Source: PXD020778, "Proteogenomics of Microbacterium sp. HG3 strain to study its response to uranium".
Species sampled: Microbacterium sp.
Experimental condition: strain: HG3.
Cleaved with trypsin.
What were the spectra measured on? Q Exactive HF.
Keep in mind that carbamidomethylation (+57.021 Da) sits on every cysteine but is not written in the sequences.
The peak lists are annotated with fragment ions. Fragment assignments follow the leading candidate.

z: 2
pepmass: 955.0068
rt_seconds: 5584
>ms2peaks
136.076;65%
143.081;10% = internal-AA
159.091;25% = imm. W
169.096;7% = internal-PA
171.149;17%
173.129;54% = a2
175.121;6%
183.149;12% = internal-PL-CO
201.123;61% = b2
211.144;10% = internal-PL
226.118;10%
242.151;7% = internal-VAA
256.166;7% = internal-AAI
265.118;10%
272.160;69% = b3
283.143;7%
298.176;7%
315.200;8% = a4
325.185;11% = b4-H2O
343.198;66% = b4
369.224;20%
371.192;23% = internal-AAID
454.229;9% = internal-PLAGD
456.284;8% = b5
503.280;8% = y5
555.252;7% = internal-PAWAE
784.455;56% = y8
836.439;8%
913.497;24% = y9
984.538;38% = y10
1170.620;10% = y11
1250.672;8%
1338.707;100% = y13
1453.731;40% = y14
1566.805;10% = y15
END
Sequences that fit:
#1 TVAAIDPAWAEPLAGDLAK [very strong]
Calculated monoisotopic mass: 1907.9993 Da | Error: -0.1 ppm | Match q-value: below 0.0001 | Order not fixed by the main ion series: T1-V2, P7-A8, P12-A14, G15-K19